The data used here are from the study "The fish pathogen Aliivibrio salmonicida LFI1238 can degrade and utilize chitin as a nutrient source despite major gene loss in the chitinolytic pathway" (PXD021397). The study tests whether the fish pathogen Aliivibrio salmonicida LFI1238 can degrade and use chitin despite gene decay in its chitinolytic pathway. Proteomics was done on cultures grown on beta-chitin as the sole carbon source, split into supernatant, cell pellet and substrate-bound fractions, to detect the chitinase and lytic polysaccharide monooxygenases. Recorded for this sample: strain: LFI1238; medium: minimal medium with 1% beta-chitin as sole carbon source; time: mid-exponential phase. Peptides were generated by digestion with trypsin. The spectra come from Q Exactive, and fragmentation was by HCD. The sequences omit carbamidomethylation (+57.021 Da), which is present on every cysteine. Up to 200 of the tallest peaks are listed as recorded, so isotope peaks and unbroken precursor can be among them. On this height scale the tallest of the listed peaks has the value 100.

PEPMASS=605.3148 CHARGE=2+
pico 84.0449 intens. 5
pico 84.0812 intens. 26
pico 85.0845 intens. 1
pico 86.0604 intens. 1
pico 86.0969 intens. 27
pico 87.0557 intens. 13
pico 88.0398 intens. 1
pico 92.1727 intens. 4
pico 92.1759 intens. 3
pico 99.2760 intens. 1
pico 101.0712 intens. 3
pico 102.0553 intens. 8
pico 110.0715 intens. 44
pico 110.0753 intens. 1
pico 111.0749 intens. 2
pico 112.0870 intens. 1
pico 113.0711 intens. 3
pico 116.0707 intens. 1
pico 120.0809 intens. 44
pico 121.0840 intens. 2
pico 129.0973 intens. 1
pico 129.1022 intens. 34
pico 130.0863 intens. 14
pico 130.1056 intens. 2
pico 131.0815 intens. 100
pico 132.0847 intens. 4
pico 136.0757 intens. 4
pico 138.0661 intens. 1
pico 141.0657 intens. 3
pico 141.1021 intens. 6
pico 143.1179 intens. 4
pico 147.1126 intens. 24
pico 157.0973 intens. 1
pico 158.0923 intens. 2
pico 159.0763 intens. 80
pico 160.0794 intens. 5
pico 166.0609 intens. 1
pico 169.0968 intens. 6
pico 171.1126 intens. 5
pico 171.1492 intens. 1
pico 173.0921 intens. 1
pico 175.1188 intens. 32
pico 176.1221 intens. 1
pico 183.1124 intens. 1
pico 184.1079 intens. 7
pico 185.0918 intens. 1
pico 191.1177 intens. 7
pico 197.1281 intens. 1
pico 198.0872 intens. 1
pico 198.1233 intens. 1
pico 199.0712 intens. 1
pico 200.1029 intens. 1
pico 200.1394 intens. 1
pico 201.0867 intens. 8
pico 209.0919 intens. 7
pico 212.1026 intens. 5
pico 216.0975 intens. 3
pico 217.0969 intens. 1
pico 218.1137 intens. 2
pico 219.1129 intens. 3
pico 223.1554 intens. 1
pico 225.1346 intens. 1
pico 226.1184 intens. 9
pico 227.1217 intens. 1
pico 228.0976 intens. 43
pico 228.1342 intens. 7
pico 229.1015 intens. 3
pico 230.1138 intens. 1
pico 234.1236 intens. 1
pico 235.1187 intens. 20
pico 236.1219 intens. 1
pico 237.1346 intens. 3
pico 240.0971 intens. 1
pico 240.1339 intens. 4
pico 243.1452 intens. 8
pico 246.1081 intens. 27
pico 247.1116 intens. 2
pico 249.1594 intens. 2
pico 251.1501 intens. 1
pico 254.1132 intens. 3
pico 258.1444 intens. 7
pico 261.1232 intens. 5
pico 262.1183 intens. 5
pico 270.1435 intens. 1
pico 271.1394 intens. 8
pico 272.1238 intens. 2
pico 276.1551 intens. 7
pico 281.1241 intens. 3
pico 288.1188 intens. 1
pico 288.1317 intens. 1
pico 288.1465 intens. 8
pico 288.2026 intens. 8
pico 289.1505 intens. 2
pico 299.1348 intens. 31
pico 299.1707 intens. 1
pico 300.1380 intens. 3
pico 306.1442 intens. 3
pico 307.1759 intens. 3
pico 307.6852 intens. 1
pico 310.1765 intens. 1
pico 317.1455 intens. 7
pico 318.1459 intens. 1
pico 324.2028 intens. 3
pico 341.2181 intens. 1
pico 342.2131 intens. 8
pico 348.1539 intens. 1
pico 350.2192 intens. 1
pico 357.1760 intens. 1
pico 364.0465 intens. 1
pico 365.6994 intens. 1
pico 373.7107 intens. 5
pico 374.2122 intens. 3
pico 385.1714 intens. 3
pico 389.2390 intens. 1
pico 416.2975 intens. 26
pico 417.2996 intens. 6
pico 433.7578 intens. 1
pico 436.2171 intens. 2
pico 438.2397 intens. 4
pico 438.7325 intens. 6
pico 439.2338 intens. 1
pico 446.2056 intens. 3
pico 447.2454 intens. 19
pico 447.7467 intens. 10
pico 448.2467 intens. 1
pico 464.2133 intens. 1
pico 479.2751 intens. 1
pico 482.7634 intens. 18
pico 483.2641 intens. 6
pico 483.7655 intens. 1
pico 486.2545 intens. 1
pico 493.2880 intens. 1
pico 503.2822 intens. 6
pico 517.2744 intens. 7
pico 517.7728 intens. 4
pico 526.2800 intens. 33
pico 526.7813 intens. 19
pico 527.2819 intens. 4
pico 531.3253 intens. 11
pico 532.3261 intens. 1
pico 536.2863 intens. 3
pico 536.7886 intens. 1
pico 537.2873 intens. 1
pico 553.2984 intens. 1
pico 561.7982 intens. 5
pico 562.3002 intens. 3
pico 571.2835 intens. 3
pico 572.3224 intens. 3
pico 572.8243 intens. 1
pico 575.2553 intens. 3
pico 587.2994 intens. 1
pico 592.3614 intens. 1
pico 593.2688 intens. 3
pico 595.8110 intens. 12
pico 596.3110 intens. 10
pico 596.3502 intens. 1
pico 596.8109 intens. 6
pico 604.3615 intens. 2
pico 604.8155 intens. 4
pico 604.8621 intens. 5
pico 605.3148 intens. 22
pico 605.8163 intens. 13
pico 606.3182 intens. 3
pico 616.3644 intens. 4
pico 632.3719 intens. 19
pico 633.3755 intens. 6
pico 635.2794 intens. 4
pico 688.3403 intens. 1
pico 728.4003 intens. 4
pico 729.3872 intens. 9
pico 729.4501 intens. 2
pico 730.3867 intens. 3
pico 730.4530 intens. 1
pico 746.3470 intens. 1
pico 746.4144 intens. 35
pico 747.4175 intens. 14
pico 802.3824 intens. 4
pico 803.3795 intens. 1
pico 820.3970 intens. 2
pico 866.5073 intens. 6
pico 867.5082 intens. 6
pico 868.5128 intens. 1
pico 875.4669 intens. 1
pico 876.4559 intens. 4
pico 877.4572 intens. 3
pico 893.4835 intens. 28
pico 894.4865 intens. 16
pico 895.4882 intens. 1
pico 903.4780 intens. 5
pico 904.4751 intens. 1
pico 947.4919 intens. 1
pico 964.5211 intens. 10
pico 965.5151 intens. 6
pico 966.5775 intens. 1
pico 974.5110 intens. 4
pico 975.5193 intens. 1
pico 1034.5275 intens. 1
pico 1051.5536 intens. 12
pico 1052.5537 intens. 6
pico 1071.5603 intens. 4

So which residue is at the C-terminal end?
That is arginine (R).

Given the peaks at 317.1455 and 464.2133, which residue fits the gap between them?
For a gap of 147.0678, the match is phenylalanine (F), with residue mass 147.0684.

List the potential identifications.
SASAFNTDKLR, 0.99

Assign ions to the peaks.
131.0815 -> a2, 159.0763 -> b2, 120.0809 -> imm(F), 228.0976 -> b3-H2O, 746.4144 -> y6, 526.2800 -> y9++, 175.1188 -> y1, 299.1348 -> b4-H2O, 893.4835 -> y7, 246.1081 -> b3, 86.0969 -> imm(L/I), 84.0812 -> imm(K-NH3), 416.2975 -> y3, 605.3148 -> prec++, 447.2454 -> y7++, 632.3719 -> y5, 526.7813 -> y9++ isotope, 482.7634 -> y8++, 894.4865 -> y7 isotope, 747.4175 -> y6 isotope, 605.8163 -> prec++ isotope, 87.0557 -> imm(N), 1051.5536 -> y9, 531.3253 -> y4, 964.5211 -> y8, 447.7467 -> y7++ isotope, 729.3872 -> y6-NH3, 288.2026 -> y2, 191.1177 -> int(AF-CO), 517.2744 -> y9-H2O++, 317.1455 -> b4, 483.2641 -> y8++ isotope, 438.7325 -> y7-NH3++, 633.3755 -> y5 isotope, 417.2996 -> y3 isotope, 1052.5537 -> y9 isotope, 373.7107 -> y6++, 160.0794 -> b2 isotope, 262.1183 -> int(FN), 561.7982 -> y10++, 212.1026 -> int(ASA-H2O), 132.0847 -> a2 isotope, 876.4559 -> y7-NH3, 527.2819 -> y9++ 2nd isotope, 517.7728 -> y9-H2O++ isotope, 728.4003 -> y6-H2O, 438.2397 -> y7-H2O++, 300.1380 -> b4-H2O isotope, 216.0975 -> int(NT), 219.1129 -> int(AF), 730.3867 -> y6-NH3 isotope, 229.1015 -> b3-H2O isotope, 606.3182 -> prec++ 2nd isotope, 877.4572 -> y7-NH3 isotope, 562.3002 -> y10++ isotope, 141.0657 -> b2-H2O, 374.2122 -> y6++ isotope, 306.1442 -> int(SAF), 446.2056 -> b5-H2O, 158.0923 -> y1-NH3, 289.1505 -> a4, 121.0840 -> imm(F) isotope, 218.1137 -> a3, 247.1116 -> b3 isotope, 436.2171 -> a5, 483.7655 -> y8++ 2nd isotope, 234.1236 -> int(FN-CO), 895.4882 -> y7 2nd isotope, 875.4669 -> y7-H2O, 307.6852 -> y5-H2O++, 448.2467 -> y7++ 2nd isotope, 230.1138 -> int(ASA), 439.2338 -> y7-NH3++ isotope, 532.3261 -> y4 isotope, 198.0872 -> int(NT-H2O), 318.1459 -> b4 isotope, 464.2133 -> b5, 288.1317 -> int(SAF-H2O), 1034.5275 -> y9-NH3, 176.1221 -> y1 isotope, 88.0398 -> imm(D), 947.4919 -> y8-NH3, 112.0870 -> imm(R-NH3), 85.0845 -> imm(K-NH3) isotope
Probable co-eluting peptide: HPATDAINLEK, 2+, precursor 604.82. Ions: 147.1126 -> y1, 235.1187 -> b2, 276.1551 -> y2, 389.2390 -> y3, 503.2822 -> y4, 593.2688 -> b6, 616.3644 -> y5, 820.3970 -> b8, 903.4780 -> y8, 974.5110 -> y9, 1071.5603 -> y10